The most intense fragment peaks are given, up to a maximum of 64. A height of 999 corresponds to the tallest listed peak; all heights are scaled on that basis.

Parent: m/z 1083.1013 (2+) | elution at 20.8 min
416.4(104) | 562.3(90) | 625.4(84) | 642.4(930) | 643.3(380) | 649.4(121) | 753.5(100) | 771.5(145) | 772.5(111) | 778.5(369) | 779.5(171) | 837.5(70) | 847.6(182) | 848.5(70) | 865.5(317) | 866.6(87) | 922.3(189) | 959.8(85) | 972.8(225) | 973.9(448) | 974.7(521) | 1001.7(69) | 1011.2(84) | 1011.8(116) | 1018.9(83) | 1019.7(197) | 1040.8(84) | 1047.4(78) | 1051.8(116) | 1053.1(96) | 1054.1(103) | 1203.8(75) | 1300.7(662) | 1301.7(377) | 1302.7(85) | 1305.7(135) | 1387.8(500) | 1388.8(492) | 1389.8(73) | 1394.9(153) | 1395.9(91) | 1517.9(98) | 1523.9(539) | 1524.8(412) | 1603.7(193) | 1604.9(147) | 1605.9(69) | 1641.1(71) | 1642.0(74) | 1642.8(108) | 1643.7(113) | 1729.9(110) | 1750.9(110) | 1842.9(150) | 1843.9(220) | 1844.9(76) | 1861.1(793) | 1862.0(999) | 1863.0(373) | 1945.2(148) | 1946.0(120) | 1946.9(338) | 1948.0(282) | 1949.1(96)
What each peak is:
ion	m/z
y3 +QLR	416.4
y5 +PE	642.4
y6 +E	771.5
y7 +K(+304.21)	1203.8
y8 +P	1300.7
y9 +S	1387.8
y12^2 +K(+304.21)SE	1018.9
b2 +(+42.01)-SK(+304.21)	562.3
b3 +S	649.4
b4 +E	778.5
b5 +S	865.5
b7 +PK(+304.21)	1394.9
b8 +E	1523.9
y5-NH3	625.4
b5-H2O	847.6
a5	837.5
y6-H2O or b8-H2O^2	753.5
y5 iso1	643.3
b4 iso1	779.5
b5 iso1	866.6
y8 iso1	1301.7
y9 iso1	1388.8
b7 iso1	1395.9
b8 iso1	1524.8
Peptide call: (+42.01)-SK(+304.21)SESPK(+304.21)EPEQLR (confidence 0.99)
PTMs: acetylation on the N-terminus, an iTRAQ 8-plex tag on K2 and an iTRAQ 8-plex tag on K7
Chemical formula: C79[13C]14H157N25[15N]2O31
Calculated monoisotopic mass: 2164.1949 Da
Error: -3.2 ppm
Cleavages seen: 9 of 12
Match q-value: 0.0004
Protein match: Heterogeneous nuclear ribonucleoprotein A1 (Hnrnpa1, P04256)
Order not shown by the fragments: P9-E10, Q11-R13

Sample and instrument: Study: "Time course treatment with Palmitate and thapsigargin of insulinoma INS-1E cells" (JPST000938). The sample was taken from Rattus rattus. The sample: material: INS-1E insulinoma cells; strain: INS-1E. Proteins were digested with trypsin. How were the spectra acquired? On LTQ Orbitrap Velos, using CID. Fragments were measured at unit resolution, so match them within 0.5 m/z.